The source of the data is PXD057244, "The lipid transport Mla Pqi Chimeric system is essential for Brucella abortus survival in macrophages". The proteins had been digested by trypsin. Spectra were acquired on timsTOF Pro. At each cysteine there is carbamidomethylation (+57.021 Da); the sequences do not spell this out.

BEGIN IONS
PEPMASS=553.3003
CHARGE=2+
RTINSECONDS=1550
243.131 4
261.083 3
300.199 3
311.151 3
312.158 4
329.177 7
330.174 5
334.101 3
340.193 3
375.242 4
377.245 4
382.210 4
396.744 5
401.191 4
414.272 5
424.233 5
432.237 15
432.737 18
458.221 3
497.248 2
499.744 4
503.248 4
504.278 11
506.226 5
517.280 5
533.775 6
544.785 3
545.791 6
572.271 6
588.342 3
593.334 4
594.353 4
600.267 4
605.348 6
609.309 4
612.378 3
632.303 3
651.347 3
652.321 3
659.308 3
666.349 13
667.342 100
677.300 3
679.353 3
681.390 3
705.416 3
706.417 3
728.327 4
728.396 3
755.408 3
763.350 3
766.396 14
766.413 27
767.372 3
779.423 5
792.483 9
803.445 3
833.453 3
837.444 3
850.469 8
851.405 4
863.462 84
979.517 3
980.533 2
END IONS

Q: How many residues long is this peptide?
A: Peptide length = 9 residues.

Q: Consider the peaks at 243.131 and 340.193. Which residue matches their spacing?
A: With a residue mass of 97.053, proline (P) matches the gap of 97.062.

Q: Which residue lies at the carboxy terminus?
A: Arginine, i.e. R.

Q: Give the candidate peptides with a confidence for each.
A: LEPVYETVR
Conf.: very strong, 99%

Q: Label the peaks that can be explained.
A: 375.242 = y3 +TVR; 504.278 = y4 +E; 667.342 = y5 +Y; 766.413 = y6 +V; 863.462 = y7 +P; 432.237 = y7(2+); 243.131 = b2 +LE; 340.193 = b3 +P; 544.785 = p-NH3(2+)

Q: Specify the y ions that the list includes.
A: y3, y4, y5, y6 and y7.

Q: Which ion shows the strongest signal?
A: m/z 667.342 represents y5, namely the last 5 residues (YETVR), charge 1+.

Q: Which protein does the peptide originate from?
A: Uroporphyrinogen decarboxylase (hemE, Q57AJ2), residues 115 to 123.

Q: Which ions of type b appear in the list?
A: b2 and b3.